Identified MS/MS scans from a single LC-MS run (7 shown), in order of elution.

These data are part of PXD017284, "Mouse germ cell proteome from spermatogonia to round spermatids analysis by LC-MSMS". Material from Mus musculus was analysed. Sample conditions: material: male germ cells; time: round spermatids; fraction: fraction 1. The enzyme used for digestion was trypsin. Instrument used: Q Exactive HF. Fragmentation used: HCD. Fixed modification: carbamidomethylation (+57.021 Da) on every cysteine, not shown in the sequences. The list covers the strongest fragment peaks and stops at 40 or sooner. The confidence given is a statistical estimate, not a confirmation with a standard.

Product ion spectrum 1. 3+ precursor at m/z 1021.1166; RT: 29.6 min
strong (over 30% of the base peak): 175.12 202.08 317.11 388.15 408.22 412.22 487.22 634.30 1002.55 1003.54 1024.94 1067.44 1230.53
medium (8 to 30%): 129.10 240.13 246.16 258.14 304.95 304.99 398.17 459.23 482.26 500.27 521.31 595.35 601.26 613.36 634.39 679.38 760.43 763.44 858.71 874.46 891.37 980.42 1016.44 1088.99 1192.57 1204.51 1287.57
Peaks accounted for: 175.12 is y1 +R; 246.16 is y2 +A; 634.30 is y5 +MQE; 980.42 is y9; 1067.44 is y10 +S; 1204.51 is y11 +H; 891.37 is y18²⁺; 1024.94 is y21²⁺ +PAV; 1088.99 is y22²⁺ +K; 1230.53 is y25²⁺ +PAD; 1287.57 is y26²⁺ +N; 202.08 is b2 +NS; 317.11 is b3 +D; 388.15 is b4 +A; 487.22 is b5 +V; 601.26 is b6 +N; 1016.44 is y21-NH3²⁺; 240.13 is internal-VGT-H2O; 258.14 is internal-VGT; 412.22 is internal-PADK
Likeliest peptide: NSDAVNPADKPAVGTSGMGSHSSGSDMQEAR via the M+1 peak
Est. probability: 90%
Modifications: none
Calculated monoisotopic mass: 3059.3309 Da
Taxon: Mus musculus

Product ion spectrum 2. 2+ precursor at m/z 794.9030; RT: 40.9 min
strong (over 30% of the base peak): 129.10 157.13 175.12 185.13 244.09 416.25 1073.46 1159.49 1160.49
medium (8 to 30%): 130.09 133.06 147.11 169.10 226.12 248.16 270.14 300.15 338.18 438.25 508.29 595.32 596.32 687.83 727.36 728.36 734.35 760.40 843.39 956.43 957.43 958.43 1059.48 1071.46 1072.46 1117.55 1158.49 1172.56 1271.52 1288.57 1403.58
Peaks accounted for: 147.11 is y1 +K; 248.16 is y2 +T; 416.25 is y4 +PA; 760.40 is y7 +CAL; 1117.55 is y10 +DEI; 1059.48 is b9; 1172.56 is b10 +L; 129.10 is y1-H2O; 130.09 is y1-NH3; 226.12 is b2-NH3; 270.14 is internal-PAT
Likeliest peptide: KNEVDEICALPATK via the M+1 peak
Est. probability: 90%
Modifications: only the fixed ones
Calculated monoisotopic mass: 1586.7974 Da
Taxon: Mus musculus

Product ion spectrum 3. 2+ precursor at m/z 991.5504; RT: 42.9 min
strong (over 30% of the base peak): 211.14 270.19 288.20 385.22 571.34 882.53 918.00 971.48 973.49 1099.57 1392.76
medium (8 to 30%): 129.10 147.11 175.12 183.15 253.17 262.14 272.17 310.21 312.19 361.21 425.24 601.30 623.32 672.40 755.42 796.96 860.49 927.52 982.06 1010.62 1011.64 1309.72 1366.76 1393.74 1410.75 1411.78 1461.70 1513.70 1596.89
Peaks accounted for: 147.11 is y1 +K; 262.14 is y2 +D; 361.21 is y3 +V; 571.34 is y5 +PL; 672.40 is y6 +T; 882.53 is y8 +PI; 1010.62 is y9 +K; 1596.89 is y14; 270.19 is b2 +LR; 385.22 is b3 +N[Deamidated]; 971.48 is b8; 1099.57 is b9 +K; 1309.72 is b11 +PI; 1410.75 is b12 +T; 860.49 is b15²⁺ +PLV; 918.00 is b16²⁺ +D; 129.10 is y1-H2O; 253.17 is b2-NH3; 1393.74 is b12-NH3; 183.15 is internal-PI-CO; 211.14 is internal-PI; 310.21 is internal-PLV; 312.19 is internal-PIT; 425.24 is internal-PLVD
Likeliest peptide: LRN[Deamidated]ELQTDKPITPLVDK via the M+1 peak
Est. probability: 90%
Modifications: deamidation on N3
Calculated monoisotopic mass: 1980.0892 Da
Taxon: Mus musculus

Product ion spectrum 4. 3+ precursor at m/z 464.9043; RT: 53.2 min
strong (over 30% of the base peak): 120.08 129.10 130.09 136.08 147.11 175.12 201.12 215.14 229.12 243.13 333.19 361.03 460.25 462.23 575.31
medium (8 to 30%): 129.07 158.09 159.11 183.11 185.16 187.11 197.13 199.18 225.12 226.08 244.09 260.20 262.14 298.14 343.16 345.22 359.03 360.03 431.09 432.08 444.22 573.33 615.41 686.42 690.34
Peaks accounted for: 175.12 is y1 +R; 333.19 is y3 +GT; 462.23 is y4 +E; 575.31 is y5 +L; 690.34 is y6 +D; 158.09 is y1-NH3; 444.22 is y4-H2O; 244.09 is b3-H2O; 343.16 is b4-H2O
Likeliest peptide: SSSVVELDLEGTR via the M+1 peak
Est. probability: 90%
Modifications: none
Calculated monoisotopic mass: 1390.6940 Da
Taxon: Mus musculus

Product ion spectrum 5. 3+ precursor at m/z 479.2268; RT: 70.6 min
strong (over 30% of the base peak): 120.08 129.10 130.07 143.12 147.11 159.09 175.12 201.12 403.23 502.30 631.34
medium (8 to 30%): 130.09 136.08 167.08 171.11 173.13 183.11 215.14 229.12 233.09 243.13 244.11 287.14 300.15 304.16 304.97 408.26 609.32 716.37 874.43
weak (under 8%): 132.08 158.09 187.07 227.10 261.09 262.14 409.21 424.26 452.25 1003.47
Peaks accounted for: 175.12 is y1 +R; 304.16 is y2 +E; 403.23 is y3 +V; 502.30 is y4 +V; 631.34 is y5 +E; 874.43 is y7 +GW; 1003.47 is y8 +E; 171.11 is b2 +GL; 300.15 is b3 +E; 158.09 is y1-NH3; 287.14 is y2-NH3; 143.12 is a2; 187.07 is internal-EG; 201.12 is internal-EV-CO; 215.14 is internal-LE-CO; 229.12 is internal-EV; 233.09 is internal-EM-CO; 243.13 is internal-LE; 244.11 is internal-GW; 261.09 is internal-EM; 159.09 is Imm-W
Likeliest peptide: GLEMEGWEVVER via the M+2 peak
Est. probability: 90%
Modifications: none
Calculated monoisotopic mass: 1432.6657 Da
Taxon: Mus musculus

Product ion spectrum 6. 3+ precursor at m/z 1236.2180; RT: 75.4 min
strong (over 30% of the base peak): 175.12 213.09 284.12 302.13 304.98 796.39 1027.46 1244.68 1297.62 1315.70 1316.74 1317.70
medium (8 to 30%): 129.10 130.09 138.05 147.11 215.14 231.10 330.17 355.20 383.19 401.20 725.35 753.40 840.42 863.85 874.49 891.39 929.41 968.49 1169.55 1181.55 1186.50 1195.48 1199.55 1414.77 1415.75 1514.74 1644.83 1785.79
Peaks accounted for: 147.11 is y1 +K; 753.40 is y7; 840.42 is y8 +S; 968.49 is y10 +GA; 1169.55 is y12 +NS; 1297.62 is y14 +GA; 1785.79 is y20; 1027.46 is y23²⁺ +PGN; 231.10 is b2 +ET; 302.13 is b3 +A; 401.20 is b4 +V; 129.10 is y1-H2O; 130.09 is y1-NH3; 213.09 is b2-H2O; 284.12 is b3-H2O; 383.19 is b4-H2O; 330.17 is internal-DLT
Likeliest peptide: ETAVMDDLTEVLCSSPGNSGATGDGANSGASGAQNHVK via the M+2 peak
Est. probability: 90%
Modifications: only the fixed ones
Calculated monoisotopic mass: 3703.6326 Da
Taxon: Mus musculus

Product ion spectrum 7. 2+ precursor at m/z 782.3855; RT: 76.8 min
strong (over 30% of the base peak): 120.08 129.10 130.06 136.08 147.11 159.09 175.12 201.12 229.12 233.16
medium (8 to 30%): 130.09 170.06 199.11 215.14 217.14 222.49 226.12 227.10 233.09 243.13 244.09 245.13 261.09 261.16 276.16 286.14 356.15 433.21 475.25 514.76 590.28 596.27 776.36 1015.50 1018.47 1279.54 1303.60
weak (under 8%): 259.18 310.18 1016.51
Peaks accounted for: 147.11 is y1 +K; 475.25 is y4 +QAE; 590.28 is y5 +N[Deamidated]; 776.36 is y6 +W; 1018.47 is y8 +EI; 1303.60 is y11 +GDI; 261.16 is b2 +FL; 433.21 is b4 +GD; 129.10 is y1-H2O; 130.09 is y1-NH3; 233.16 is a2; 286.14 is internal-LGD; 120.08 is Imm-F; 159.09 is Imm-W
Likeliest peptide: FLGDIEIWN[Deamidated]QAEK
Est. probability: 99%
Modifications: deamidation on N9
Calculated monoisotopic mass: 1562.7617 Da
Mass error: -3.3 ppm
Taxon: Mus musculus